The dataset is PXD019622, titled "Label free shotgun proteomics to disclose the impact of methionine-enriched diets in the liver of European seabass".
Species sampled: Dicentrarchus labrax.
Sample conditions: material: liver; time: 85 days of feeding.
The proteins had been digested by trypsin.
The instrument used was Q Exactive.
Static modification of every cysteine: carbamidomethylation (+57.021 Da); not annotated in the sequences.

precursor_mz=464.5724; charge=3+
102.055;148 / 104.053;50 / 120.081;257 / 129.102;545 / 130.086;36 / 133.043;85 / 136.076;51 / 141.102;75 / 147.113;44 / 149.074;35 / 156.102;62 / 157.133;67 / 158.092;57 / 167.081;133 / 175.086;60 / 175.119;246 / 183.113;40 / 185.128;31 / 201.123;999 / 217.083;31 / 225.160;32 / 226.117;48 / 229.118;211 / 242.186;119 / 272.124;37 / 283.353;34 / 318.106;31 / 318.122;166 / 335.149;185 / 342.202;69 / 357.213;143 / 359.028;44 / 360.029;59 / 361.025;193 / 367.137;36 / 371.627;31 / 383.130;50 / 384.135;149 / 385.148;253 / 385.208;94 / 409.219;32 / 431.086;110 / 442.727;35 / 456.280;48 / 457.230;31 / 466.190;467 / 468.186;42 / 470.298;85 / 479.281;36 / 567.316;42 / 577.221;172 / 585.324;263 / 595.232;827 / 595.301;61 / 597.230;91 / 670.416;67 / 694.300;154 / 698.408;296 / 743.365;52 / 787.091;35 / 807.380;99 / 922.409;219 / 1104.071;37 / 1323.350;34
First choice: DILKDLVEMCR (99%)
Chemical formula: C58H102N16O19S2
Theoretical neutral mass: 1390.6949 Da
Bonds covered: 9 of 10
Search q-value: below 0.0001
Protein's organism: Dicentrarchus labrax
Explained peaks:
mz,ion
175.119,y1 +R
335.149,y2 +C
466.190,y3 +M
595.232,y4 +E
694.300,y5 +V
807.380,y6 +L
922.409,y7 +D
229.118,b2 +DI
342.202,b3 +L
470.298,b4 +K
585.324,b5 +D
698.408,b6 +L
158.092,y1-NH3
318.122,y2-NH3
577.221,y4-H2O
567.316,b5-H2O
201.123,a2
670.416,a6
242.186,internal LK
357.213,internal LKD
456.280,internal KDLV
457.230,internal DLVE
102.055,Imm-E
104.053,Imm-M
133.043,Imm-C(cam)